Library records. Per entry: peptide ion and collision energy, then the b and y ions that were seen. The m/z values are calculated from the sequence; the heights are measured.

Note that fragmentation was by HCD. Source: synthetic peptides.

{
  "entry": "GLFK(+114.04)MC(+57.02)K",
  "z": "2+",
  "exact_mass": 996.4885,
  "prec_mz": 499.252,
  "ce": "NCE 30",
  "ms2": [[827.39, 100, "y5"], [414.20, 65, "y5++"], [680.32, 62, "y4"], [438.18, 56, "y3"], [307.14, 36, "y2"], [171.11, 25, "b2"], [470.74, 24, "y6++"], [147.11, 20, "y1"], [560.32, 5, "b4"], [318.18, 4, "b3"], [691.36, 3, "b5"], [851.39, 2, "b6"], [340.66, 1, "y4++"], [940.47, 1, "y6"]]
}

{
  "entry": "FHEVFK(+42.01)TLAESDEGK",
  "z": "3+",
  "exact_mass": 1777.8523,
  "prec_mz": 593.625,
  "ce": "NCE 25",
  "ms2": [[735.32, 100, "y7"], [664.28, 44, "y6"], [931.47, 28, "b7"], [848.40, 27, "y8"], [949.45, 26, "y9"], [466.24, 23, "b7++"], [415.71, 18, "b6++"], [535.24, 17, "y5"], [830.42, 15, "b6"], [513.25, 8, "b4"], [522.78, 8, "b8++"], [558.30, 8, "b9++"], [660.31, 8, "b5"], [424.70, 6, "y8++"], [204.13, 5, "y2"], [285.13, 5, "b2"], [368.16, 4, "y7++"], [414.18, 4, "b3"], [448.20, 4, "y4"], [333.18, 3, "y3"], [475.23, 3, "y9++"], [560.28, 3, "y10++"], [1044.55, 3, "b8"], [633.81, 2, "y11++"], [147.11, 1, "y1"]]
}

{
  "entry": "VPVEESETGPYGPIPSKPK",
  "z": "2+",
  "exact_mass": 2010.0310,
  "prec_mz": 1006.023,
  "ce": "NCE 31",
  "ms2": [[556.35, 100, "y5"], [197.13, 40, "b2"], [244.17, 37, "y2"], [956.49, 31, "y18++"], [1140.64, 31, "y11"], [1241.69, 25, "y12"], [1083.62, 22, "y10"], [823.50, 19, "y8"], [554.28, 18, "b5"], [1457.76, 18, "y14"], [425.24, 17, "b4"], [296.20, 11, "b3"], [770.36, 11, "b7"], [1586.81, 11, "y15"], [1715.85, 10, "y16"], [372.26, 9, "y3"], [1370.73, 9, "y13"], [766.48, 8, "y7"], [871.40, 8, "b8"], [928.43, 8, "b9"], [1455.70, 8, "b14"], [641.31, 6, "b6"], [858.43, 6, "y16++"], [1245.56, 6, "b12"], [1188.54, 5, "b11"], [1814.92, 5, "y17"], [147.11, 4, "y1"], [459.29, 4, "y4"], [793.91, 3, "y15++"], [907.96, 3, "y17++"], [986.57, 3, "y9"], [570.82, 2, "y11++"], [729.39, 2, "y14++"]]
}

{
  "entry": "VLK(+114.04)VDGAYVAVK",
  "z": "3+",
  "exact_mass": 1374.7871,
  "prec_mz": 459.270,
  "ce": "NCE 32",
  "ms2": [[317.22, 100, "y3"], [416.29, 88, "y4"], [579.35, 78, "y5"], [147.11, 62, "y1"], [822.44, 53, "y8"], [246.18, 48, "y2"], [707.41, 39, "y7"], [455.30, 38, "b3"], [213.16, 32, "b2"], [921.50, 27, "y9"], [582.32, 21, "y10++"], [650.39, 13, "y6"], [290.18, 11, "y5++"], [797.45, 11, "b7"], [638.87, 5, "y11++"], [960.51, 5, "b8"], [228.15, 4, "b3++"], [669.39, 4, "b5"], [208.65, 3, "y4++"], [325.70, 2, "y6++"], [363.71, 1, "b6++"], [480.76, 1, "b8++"]]
}

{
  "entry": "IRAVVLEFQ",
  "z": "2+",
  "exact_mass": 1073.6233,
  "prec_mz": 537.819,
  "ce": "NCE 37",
  "ms2": [[781.49, 100, "b7"], [147.08, 56, "y1"], [294.14, 26, "y2"], [652.45, 26, "b6"], [539.37, 23, "b5"], [928.56, 13, "b8"], [440.30, 7, "b4"], [270.19, 3, "b2"], [341.23, 3, "b3"]]
}